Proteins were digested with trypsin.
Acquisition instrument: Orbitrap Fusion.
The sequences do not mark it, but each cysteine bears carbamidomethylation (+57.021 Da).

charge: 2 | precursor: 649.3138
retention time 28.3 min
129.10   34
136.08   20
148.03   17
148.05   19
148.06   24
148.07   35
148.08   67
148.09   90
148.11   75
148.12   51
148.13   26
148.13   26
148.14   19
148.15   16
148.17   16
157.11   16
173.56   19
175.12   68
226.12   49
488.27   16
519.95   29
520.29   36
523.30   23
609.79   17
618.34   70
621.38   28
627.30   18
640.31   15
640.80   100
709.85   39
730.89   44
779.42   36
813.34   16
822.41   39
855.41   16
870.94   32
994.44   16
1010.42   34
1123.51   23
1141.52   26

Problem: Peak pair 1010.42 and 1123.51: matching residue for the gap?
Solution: The match is leucine or isoleucine (L/I): gap 113.09, residue mass 113.08.

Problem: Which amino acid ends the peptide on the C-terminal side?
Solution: R = arginine.

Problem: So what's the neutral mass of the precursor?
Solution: 1296.613 Da; that is (m/z − 1.00728) times 2.

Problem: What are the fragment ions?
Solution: 175.12: y1 +R, 520.29: y4 +TMI, 994.44: y8, 1141.52: y9 +F, 1010.42: b8, 1123.51: b9 +I, 157.11: y1-H2O, 640.31: precursor-H2O^2, 640.80: precursor-NH3^2

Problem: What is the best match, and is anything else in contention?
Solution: RFESEETMIR [99%]

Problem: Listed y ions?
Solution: y1, y4, y8 and y9.

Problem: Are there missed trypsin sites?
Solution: missed=1; after R1.